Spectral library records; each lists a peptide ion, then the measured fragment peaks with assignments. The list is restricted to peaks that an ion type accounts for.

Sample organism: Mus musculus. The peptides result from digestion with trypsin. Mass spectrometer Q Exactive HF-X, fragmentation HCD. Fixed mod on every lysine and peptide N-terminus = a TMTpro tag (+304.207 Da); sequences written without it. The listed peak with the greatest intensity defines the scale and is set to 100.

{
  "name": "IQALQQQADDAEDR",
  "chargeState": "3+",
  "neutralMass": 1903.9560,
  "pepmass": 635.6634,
  "peak_list": [[1175.495, 3, "y(10)+"], [1158.471, 6, "y(10)-NH3+"], [1047.438, 8, "y(9)+"], [1030.414, 11, "y(9)-NH3+"], [1029.428, 4, "y(9)-H2O+"], [919.381, 11, "y(8)+"], [902.355, 10, "y(8)-NH3+"], [901.370, 5, "y(8)-H2O+"], [858.542, 10, "b(5)+"], [791.321, 29, "y(7)+"], [730.483, 30, "b(4)+"], [720.283, 19, "y(6)+"], [702.489, 7, "a(4)+"], [617.398, 100, "b(3)+"], [605.256, 27, "y(5)+"], [589.404, 12, "a(3)+"], [579.247, 3, "y(10)-H2O++"], [546.361, 56, "b(2)+"], [518.367, 3, "a(2)+"], [490.228, 34, "y(4)+"], [419.191, 4, "y(3)+"], [418.301, 35, "b(1)+"], [390.305, 7, "a(1)+"], [305.215, 8, "cleaved tag"], [302.100, 5, "internal-ADD"], [290.148, 22, "y(2)+"], [273.121, 4, "y(2)-NH3+"], [257.126, 9, "internal-QQ"], [242.151, 5, "internal-LQ"], [201.088, 3, "internal-AE"], [187.072, 3, "internal-AD"], [175.120, 43, "y(1)+"], [158.093, 4, "y(1)-NH3+"], [112.088, 3, "immonium R-NH3"]]
}
Est. probability: 99%